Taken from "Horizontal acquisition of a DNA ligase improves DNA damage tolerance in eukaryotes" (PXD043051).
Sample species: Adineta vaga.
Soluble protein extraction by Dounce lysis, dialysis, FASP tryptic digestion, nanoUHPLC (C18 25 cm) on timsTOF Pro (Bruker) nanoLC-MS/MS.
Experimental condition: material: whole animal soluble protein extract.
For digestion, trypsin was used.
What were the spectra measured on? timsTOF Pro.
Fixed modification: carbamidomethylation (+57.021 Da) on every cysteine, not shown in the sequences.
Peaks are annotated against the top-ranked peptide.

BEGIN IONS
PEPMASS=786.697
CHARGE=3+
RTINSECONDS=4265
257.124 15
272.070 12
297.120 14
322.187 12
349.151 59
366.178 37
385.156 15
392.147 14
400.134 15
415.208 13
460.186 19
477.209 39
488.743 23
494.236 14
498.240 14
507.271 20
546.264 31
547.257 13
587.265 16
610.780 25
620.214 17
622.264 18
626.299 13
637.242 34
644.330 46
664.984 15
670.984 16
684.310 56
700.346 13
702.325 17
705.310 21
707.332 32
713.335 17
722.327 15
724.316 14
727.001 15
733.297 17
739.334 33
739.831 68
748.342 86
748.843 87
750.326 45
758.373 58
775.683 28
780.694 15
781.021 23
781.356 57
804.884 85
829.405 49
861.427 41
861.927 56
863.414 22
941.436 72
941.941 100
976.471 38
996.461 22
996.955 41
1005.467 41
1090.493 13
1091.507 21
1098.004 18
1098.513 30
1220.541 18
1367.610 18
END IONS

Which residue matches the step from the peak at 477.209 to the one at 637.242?
Taking the difference yields 160.033, in agreement with cysteine (C) with carbamidomethylation, residue mass 160.031.

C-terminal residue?
R (arginine).

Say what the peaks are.
y2 +FR 322.187; y4 +NA 507.271; y5 +H 644.330; y6 +N 758.373; y7 +A 829.405; y7++ 415.208; y8 +F 976.471; y8++ 488.743; y9 +D 1091.507; y9++ 546.264; y10 +E 1220.541; y10++ 610.780; y11 +F 1367.610; y11++ 684.310; y12++ +Q 748.342; y13++ +I 804.884; y14++ +L 861.427; y15++ +C 941.436; y16++ +Q 1005.467; y17+++ +Q 713.335; y18++ +G 1098.004; b3 +YGQ 349.151; b4 +Q 477.209; b5 +C 637.242; b6 +L 750.326; b7 +I 863.414; y12-H2O++ 739.334; y12-NH3++ 739.831; y16-H2O++ 996.461; y16-NH3++ 996.955; b4-NH3 460.186; b5-NH3 620.214; b6-NH3 733.297; a6 722.327; precursor-H2O+++ 780.694; precursor-NH3+++ 781.021; int(QQ) 257.124; int(FED) 392.147; y12++ 13C 748.843; precursor-NH3+++ 13C 781.356; y14++ 13C 861.927; y15++ 13C 941.941; y18++ 13C 1098.513

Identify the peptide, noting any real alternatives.
YGQQCLIQFEDFANHNAFR, probability 99%